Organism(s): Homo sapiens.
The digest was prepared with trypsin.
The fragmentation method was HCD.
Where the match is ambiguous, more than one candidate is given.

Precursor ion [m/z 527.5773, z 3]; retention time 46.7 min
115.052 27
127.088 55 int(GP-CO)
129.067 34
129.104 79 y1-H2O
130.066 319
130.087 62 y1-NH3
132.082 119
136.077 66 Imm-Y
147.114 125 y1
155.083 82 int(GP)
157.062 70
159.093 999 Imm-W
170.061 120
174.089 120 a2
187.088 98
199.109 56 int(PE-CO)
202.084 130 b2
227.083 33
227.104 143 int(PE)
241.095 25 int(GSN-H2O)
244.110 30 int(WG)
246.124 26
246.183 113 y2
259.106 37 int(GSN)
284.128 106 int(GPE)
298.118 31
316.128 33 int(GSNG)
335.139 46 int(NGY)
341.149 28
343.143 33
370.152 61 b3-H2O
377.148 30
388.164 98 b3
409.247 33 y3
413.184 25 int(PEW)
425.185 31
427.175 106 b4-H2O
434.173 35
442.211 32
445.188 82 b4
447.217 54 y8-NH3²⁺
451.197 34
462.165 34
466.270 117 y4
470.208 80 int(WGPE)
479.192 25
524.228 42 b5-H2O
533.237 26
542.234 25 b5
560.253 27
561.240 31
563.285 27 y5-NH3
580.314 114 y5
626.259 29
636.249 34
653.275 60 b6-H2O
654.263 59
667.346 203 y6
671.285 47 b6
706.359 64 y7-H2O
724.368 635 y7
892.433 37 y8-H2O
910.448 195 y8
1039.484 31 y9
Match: NSWGPEWGSNGYVK (99%)
Modifications: none
Theoretical neutral mass: 1579.7056 Da
Intensity explained: 77%
Protein match: Cathepsin L2 (CTSV, O60911)
Residues: 301-314
Species: Homo sapiens